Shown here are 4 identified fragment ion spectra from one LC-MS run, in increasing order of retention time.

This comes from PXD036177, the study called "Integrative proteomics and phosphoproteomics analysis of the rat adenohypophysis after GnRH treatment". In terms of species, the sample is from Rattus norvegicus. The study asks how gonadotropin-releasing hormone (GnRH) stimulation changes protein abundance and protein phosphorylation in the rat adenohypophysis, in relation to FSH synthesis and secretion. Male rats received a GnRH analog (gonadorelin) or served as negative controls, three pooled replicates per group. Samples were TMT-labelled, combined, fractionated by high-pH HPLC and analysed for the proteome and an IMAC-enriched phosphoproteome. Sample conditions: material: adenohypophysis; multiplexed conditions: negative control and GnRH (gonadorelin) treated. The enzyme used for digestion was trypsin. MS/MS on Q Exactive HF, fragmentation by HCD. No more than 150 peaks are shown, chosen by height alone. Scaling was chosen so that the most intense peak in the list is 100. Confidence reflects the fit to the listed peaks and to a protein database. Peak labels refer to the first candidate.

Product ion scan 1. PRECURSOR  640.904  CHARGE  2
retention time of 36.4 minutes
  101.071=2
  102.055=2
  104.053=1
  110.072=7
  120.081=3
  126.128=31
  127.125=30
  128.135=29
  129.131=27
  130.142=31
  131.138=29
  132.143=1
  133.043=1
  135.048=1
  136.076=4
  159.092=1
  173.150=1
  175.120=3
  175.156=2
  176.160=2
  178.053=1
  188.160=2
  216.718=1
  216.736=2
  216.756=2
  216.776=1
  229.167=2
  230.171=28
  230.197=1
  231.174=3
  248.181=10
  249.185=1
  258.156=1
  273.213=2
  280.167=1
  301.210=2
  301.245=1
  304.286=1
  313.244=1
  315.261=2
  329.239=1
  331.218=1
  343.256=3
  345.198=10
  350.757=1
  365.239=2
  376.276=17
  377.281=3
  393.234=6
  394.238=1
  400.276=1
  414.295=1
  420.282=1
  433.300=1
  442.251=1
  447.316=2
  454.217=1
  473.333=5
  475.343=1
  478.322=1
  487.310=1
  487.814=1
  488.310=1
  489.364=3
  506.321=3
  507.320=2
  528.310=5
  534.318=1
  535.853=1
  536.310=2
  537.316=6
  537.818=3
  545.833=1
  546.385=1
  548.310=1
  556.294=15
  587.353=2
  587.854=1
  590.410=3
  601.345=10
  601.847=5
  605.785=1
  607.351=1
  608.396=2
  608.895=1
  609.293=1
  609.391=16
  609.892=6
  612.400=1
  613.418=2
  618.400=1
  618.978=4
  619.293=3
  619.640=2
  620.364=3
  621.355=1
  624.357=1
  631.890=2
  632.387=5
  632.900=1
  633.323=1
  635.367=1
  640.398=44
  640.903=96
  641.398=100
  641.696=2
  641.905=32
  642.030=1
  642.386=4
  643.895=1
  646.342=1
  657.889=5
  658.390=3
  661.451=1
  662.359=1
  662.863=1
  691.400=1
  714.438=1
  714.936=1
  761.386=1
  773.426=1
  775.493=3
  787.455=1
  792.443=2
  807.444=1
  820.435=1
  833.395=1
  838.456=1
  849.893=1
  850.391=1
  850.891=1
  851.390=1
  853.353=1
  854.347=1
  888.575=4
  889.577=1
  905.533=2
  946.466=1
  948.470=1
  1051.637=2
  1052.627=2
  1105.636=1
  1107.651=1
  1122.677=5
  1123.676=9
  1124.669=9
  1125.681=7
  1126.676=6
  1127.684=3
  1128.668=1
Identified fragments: 376.276 = y1 +K(+229.16), 489.364 = y2 +L, 590.410 = y3 +T, 661.451 = y4 +A, 775.493 = y5 +N, 888.575 = y6 +L, 393.234 = b1 +(+229.16)-Y, 506.321 = b2 +L, 620.364 = b3 +N, 691.400 = b4 +A, 792.443 = b5 +T, 905.533 = b6 +L, 365.239 = a1, 478.322 = a2, 631.890 = prec-H2O++, 632.387 = prec-NH3++, 640.903 = prec++, 136.076 = immonium Y, 230.171 = whole tag, 126.128 = reporter, 127.125 = reporter, 128.135 = reporter, 129.131 = reporter, 130.142 = reporter, 131.138 = reporter, 132.143 = reporter isotope, 231.174 = whole tag isotope, 377.281 = y1 isotope, 394.238 = b1 isotope, 507.320 = b2 isotope, 889.577 = y6 isotope
Suggested sequence: (+229.16)-YLNATLK(+229.16) (99%)
Calculated mass: 1279.7906 Da
Matched intensity: 45%

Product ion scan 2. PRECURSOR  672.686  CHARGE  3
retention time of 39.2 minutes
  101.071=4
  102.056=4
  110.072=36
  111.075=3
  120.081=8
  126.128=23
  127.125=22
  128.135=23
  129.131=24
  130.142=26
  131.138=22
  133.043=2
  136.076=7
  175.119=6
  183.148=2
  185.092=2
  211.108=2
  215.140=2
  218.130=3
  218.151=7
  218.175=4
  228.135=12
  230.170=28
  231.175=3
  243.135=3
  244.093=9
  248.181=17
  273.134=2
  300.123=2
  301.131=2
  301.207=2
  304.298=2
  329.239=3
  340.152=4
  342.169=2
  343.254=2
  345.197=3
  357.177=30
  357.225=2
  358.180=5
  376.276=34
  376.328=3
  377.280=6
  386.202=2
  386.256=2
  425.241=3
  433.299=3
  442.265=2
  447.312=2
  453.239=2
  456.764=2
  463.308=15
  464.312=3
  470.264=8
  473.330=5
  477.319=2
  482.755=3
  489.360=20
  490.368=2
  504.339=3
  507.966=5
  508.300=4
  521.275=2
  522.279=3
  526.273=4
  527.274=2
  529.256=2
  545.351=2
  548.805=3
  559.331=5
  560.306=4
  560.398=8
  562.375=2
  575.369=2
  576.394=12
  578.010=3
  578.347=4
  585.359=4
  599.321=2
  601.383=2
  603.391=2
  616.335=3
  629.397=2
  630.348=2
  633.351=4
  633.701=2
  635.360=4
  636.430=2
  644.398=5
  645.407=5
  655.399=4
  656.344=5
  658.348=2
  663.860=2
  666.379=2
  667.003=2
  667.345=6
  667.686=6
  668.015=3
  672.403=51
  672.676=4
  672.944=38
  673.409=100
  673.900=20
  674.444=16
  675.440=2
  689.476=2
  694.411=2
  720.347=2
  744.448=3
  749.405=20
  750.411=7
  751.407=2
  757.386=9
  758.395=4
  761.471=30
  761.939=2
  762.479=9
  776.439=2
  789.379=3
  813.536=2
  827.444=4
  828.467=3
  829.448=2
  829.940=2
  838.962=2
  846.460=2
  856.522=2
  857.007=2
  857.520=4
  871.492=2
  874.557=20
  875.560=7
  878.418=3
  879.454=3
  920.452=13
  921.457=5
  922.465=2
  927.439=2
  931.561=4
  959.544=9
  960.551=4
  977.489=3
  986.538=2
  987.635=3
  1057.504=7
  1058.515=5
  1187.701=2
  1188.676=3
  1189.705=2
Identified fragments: 175.119 = y1 +R, 599.321 = y5, 656.344 = y6 +G, 757.386 = y7 +T, 920.452 = y8 +Y, 1057.504 = y9 +H, 529.256 = y9++, 522.279 = b2 +(+229.16)-EY, 635.360 = b3 +L, 749.405 = b4 +N, 846.460 = b5 +P, 959.544 = b6 +L, 548.805 = b7++ +H, 102.056 = immonium E, 110.072 = immonium H, 136.076 = immonium Y, 230.170 = whole tag, 126.128 = reporter, 127.125 = reporter, 128.135 = reporter, 129.131 = reporter, 130.142 = reporter, 131.138 = reporter, 111.075 = immonium H isotope, 231.175 = whole tag isotope, 750.411 = b4 isotope, 758.395 = y7 isotope, 921.457 = y8 isotope, 922.465 = y8 2nd isotope, 960.551 = b6 isotope, 1058.515 = y9 isotope
Suggested sequence: (+229.16)-EYLNPLHYTGPPTER (99%)
Calculated mass: 2015.0315 Da
Matched intensity: 31%

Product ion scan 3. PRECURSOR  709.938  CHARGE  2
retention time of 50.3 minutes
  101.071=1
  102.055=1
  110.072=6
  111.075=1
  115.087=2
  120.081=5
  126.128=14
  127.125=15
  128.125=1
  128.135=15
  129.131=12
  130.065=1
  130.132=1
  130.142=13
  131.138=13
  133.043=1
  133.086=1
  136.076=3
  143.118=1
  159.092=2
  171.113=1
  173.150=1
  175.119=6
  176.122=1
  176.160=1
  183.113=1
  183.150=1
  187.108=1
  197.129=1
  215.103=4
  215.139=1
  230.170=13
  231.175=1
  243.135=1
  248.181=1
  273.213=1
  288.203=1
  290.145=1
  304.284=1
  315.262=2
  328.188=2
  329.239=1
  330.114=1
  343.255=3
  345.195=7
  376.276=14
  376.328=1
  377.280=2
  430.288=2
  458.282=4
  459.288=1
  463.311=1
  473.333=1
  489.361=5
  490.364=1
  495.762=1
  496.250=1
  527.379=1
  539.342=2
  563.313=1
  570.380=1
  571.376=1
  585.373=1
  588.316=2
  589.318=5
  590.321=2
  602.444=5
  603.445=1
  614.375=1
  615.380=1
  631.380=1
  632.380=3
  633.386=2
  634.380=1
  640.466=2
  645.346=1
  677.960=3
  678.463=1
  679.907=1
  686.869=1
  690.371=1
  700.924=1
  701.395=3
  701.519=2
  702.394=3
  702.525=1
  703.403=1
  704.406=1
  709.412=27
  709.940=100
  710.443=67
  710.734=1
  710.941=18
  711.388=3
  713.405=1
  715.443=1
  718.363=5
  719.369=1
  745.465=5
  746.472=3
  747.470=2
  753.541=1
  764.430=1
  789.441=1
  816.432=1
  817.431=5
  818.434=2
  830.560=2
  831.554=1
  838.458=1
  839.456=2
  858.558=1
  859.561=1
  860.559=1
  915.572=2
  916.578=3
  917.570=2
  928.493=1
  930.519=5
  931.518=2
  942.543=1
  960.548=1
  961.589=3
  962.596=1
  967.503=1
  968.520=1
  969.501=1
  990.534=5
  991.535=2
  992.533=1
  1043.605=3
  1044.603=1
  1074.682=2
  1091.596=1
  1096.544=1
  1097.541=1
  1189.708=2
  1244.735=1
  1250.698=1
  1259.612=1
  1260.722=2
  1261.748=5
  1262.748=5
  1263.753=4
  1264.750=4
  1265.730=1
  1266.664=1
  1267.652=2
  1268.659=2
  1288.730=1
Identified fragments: 376.276 = y1 +K(+229.16), 489.361 = y2 +L, 602.444 = y3 +I, 701.519 = y4 +V, 830.560 = y5 +E, 961.589 = y6 +M, 1074.682 = y7 +I, 345.195 = b1 +(+229.16)-D, 458.282 = b2 +I, 589.318 = b3 +M, 718.363 = b4 +E, 817.431 = b5 +V, 930.519 = b6 +I, 1043.605 = b7 +L, 430.288 = a2, 690.371 = a4, 789.441 = a5, 700.924 = prec-H2O++, 709.940 = prec++, 102.055 = immonium E, 230.170 = whole tag, 126.128 = reporter, 127.125 = reporter, 128.125 = reporter, 128.135 = reporter, 129.131 = reporter, 130.132 = reporter, 130.142 = reporter, 131.138 = reporter, 231.175 = whole tag isotope, 377.280 = y1 isotope, 459.288 = b2 isotope, 490.364 = y2 isotope, 590.321 = b3 isotope, 603.445 = y3 isotope, 702.525 = y4 isotope, 710.443 = prec++ isotope, 710.941 = prec++ 2nd isotope, 719.369 = b4 isotope, 818.434 = b5 isotope, 931.518 = b6 isotope, 962.596 = y6 isotope, 1044.603 = b7 isotope
Suggested sequence: (+229.16)-DIMEVILK(+229.16) (99%)
Calculated mass: 1417.8620 Da
Matched intensity: 65%
Probable second peptide in the scan: (+229.16)-ISTTLIGLEEHLNALDR [z=3] - 175.119 = y1, 290.145 = y2, 632.380 = b4, 701.395 = y6, 745.465 = b5, 838.458 = y7, 915.572 = b7, 967.503 = y8, 1096.544 = y9

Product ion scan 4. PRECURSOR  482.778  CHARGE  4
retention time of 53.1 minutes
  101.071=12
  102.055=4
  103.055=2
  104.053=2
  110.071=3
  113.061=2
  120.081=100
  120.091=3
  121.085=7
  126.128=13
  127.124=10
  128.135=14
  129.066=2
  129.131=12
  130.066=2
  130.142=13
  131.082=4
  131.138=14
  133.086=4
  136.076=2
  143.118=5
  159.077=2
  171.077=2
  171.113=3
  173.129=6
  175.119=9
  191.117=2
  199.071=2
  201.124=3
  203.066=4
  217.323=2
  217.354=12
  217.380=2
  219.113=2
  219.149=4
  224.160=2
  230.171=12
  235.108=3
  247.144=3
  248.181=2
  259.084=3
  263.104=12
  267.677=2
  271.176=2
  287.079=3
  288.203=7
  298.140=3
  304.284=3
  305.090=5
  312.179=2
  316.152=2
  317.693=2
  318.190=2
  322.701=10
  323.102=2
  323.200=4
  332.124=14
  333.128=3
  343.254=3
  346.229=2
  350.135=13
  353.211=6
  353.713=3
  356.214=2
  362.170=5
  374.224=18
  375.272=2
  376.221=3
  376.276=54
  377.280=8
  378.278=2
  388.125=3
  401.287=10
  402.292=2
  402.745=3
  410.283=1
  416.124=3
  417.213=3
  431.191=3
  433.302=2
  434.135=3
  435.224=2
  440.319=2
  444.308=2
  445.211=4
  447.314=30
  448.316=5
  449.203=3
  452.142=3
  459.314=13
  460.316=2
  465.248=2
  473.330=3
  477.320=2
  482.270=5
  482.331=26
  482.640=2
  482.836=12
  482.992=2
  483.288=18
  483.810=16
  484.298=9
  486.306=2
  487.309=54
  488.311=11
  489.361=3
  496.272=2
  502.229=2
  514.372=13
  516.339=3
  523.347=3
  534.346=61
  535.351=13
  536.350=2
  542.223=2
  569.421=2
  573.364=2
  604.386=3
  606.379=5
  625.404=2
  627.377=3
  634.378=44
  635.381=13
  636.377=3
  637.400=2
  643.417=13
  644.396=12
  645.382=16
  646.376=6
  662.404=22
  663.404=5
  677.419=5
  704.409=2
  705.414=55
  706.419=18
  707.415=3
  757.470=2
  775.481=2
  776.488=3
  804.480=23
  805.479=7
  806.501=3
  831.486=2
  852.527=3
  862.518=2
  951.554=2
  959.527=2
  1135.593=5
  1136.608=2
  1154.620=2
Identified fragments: 376.276 = y1 +K(+229.16), 447.314 = y2 +A, 224.160 = y2++, 534.346 = y3 +S, 267.677 = y3++, 662.404 = y4 +Q, 775.481 = y5 +I, 862.518 = y6 +S, 374.224 = b2 +(+229.16)-GS, 487.309 = b3 +I, 634.378 = b4 +F, 705.414 = b5 +A, 804.480 = b6 +V, 951.554 = b7 +F, 516.339 = y3-H2O, 644.396 = y4-H2O, 645.382 = y4-NH3, 322.701 = y4-H2O++, 757.470 = y5-H2O, 356.214 = b2-H2O, 1135.593 = b9-H2O, 346.229 = a2, 459.314 = a3, 606.379 = a4, 677.419 = a5, 776.488 = a6, 131.082 = internal SA-CO, 143.118 = internal AV-CO, 159.077 = internal SA, 171.113 = internal AV, 173.129 = internal SI-CO, 191.117 = internal FA-CO, 201.124 = internal SI, 203.066 = internal DS, 219.113 = internal FA, 219.149 = internal VF-CO, 235.108 = internal FD-CO, 247.144 = internal VF, 263.104 = internal FD, 298.140 = internal DSI-H2O, 316.152 = internal DSI, 332.124 = internal FDS-H2O, 350.135 = internal FDS, 362.170 = internal VFD, 449.203 = internal VFDS, 465.248 = internal FAVF, 101.071 = immonium Q, 120.081 = immonium F, 230.171 = whole tag, 126.128 = reporter, 127.124 = reporter, 128.135 = reporter, 129.131 = reporter, 130.142 = reporter, 131.138 = reporter, 121.085 = immonium F isotope, 323.200 = y4-H2O++ isotope, 333.128 = internal FDS-H2O isotope, 377.280 = y1 isotope, 448.316 = y2 isotope, 460.316 = a3 isotope, 488.311 = b3 isotope, 535.351 = y3 isotope, 536.350 = y3 2nd isotope, 635.381 = b4 isotope, 663.404 = y4 isotope, 706.419 = b5 isotope, 707.415 = b5 2nd isotope, 805.479 = b6 isotope
Suggested sequence: (+229.16)-GSIFAVFDSIQSAK(+229.16) (99%)
Calculated mass: 1927.0821 Da
Matched intensity: 73%